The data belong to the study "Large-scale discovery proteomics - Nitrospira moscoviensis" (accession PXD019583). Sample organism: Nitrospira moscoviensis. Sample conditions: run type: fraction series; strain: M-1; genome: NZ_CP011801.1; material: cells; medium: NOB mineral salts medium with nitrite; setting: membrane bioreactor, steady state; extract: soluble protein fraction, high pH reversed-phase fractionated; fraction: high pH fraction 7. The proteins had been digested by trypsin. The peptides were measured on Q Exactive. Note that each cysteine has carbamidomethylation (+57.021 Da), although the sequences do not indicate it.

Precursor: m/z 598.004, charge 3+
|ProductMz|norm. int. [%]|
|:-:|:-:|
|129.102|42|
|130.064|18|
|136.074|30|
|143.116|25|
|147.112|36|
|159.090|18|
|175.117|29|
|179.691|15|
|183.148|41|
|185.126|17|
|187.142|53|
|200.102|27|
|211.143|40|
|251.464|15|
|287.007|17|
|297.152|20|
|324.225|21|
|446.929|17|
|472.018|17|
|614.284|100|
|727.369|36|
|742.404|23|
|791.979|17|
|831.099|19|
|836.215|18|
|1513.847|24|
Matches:
1. DRVQDIPLLVSYFVK - 85%
2. another sequence or form - 15%
Formula: C84H134N20O23; Calculated monoisotopic mass: 1790.9931 Da; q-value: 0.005; Species: Nitrospira moscoviensis
Annotation:
- 129.102: y(1)-H2O
- 136.074: immonium Y
- 147.112: y(1)
- 614.284: b(5)
- 727.369: b(6)
- 742.404: y(6)